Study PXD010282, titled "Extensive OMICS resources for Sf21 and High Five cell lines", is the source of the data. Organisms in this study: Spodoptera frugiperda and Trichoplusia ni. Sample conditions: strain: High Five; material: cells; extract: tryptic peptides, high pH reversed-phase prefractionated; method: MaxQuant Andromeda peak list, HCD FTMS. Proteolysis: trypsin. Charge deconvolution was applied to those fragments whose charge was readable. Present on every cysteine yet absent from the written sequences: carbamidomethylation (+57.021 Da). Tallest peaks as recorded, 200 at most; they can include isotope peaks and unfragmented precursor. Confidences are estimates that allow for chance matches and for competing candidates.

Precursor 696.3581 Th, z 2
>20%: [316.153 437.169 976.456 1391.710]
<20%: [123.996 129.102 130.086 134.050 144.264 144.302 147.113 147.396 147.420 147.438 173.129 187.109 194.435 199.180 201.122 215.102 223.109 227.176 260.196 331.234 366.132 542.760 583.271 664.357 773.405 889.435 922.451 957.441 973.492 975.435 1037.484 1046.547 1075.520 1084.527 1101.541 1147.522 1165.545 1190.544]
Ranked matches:
#1 IIQDKEEEM[Oxidation]LK, 99%
PTMs: oxidation on M9; Precursor error: +0.2 ppm; Backbone bonds with an ion: 5 of 10; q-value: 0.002; Source protein: Adenylyltransferase and sulfurtransferase MOCS3 isoform X1 (LOC113508935, A0A7E5X5B7); Protein's organism: Trichoplusia ni
What each peak is: 147.113 -> y1, 260.196 -> y2, 922.451 -> y7, 1037.484 -> y8, 1165.545 -> y9, 583.271 -> y9^2+, 227.176 -> b2, 129.102 -> y1-H2O, 130.086 -> y1-NH3, 1101.541 -> y9-CH4SO, 1147.522 -> y9-H2O, 199.180 -> a2, 664.357 -> precursor-CH4SO^2+, 1391.710 -> precursor